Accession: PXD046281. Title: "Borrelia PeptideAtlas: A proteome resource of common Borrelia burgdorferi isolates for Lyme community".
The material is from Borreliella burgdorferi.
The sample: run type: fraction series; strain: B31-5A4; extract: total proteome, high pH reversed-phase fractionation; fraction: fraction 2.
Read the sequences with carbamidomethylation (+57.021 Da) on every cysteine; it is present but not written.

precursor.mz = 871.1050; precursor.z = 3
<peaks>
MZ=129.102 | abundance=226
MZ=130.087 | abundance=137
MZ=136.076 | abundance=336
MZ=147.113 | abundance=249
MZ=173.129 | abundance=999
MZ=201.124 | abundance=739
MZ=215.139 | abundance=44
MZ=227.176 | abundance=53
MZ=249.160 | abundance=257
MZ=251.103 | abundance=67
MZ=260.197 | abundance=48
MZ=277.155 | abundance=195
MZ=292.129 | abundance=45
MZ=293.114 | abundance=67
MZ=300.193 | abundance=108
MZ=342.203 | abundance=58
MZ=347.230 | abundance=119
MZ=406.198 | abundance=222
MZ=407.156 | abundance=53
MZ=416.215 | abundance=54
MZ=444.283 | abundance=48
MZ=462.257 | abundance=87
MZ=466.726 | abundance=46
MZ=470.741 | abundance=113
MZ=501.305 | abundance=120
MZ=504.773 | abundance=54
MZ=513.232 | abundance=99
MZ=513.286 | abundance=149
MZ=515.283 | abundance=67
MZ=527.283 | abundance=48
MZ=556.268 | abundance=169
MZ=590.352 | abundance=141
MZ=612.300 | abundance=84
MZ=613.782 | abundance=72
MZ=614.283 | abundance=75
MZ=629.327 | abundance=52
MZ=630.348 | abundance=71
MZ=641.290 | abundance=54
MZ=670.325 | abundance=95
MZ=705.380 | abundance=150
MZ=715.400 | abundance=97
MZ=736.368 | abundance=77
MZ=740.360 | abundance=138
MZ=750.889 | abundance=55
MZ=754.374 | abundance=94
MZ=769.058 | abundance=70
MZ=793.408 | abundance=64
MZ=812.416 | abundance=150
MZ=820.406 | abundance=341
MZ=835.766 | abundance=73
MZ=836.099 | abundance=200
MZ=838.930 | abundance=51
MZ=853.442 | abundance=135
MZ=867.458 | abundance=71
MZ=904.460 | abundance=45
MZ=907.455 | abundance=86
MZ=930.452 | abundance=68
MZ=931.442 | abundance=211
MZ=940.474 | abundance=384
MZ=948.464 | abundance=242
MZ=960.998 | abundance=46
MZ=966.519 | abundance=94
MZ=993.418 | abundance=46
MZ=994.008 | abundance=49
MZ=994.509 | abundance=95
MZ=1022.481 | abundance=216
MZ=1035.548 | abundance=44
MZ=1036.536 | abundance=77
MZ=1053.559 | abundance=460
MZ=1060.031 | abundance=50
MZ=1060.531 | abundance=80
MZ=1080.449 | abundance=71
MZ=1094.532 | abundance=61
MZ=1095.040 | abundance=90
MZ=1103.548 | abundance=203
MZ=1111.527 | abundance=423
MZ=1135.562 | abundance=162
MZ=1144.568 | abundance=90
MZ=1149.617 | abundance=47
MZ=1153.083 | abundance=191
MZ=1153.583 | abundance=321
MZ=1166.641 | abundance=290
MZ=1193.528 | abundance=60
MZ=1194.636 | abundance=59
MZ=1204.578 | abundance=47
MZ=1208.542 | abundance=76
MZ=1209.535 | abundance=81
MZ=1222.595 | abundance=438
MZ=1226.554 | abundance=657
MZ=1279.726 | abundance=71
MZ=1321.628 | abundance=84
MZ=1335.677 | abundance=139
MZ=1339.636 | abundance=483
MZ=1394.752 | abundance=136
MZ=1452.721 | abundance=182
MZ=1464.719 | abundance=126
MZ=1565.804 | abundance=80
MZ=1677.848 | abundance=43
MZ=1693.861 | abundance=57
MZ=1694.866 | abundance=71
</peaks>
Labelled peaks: y1+ = 147.113, y2+ = 260.197, y3+ = 347.230, y4+ = 462.257, y5+ = 590.352, y6+ = 705.380, y7+ = 820.406, y8+ = 948.464, y9+ = 1111.527, y9++ = 556.268, y10+ = 1226.554, y10++ = 613.782, y11+ = 1339.636, y11++ = 670.325, y12+ = 1452.721, y13+ = 1565.804, y14+ = 1693.861, y15++ = 904.460, y16++ = 960.998, b3+ = 342.203, y1-H2O+ = 129.102, y1-NH3+ = 130.087, y8-H2O+ = 930.452, y8-NH3+ = 931.442, y10-H2O+ = 1208.542, y10-NH3+ = 1209.535, y11-H2O+ = 1321.628, y14-NH3++ = 838.930, a2+ = 215.139, IVS internal = 300.193, DYQ internal = 407.156, immonium Y = 136.076, y10++ iso1 = 614.283, y14+ iso1 = 1694.866
Best match: (+42.01)-SIVSDM(+15.99)LNQLLLDYQDDKDSIK, 0.90
Mods: acetylation on the N-terminus and oxidation on M6
Calculated monoisotopic mass: 2610.2735 Da
Mass error: +7.5 ppm
Measured neutral mass: 2610.293 Da
Residues the ladder does not order: S1-V3, S4-M6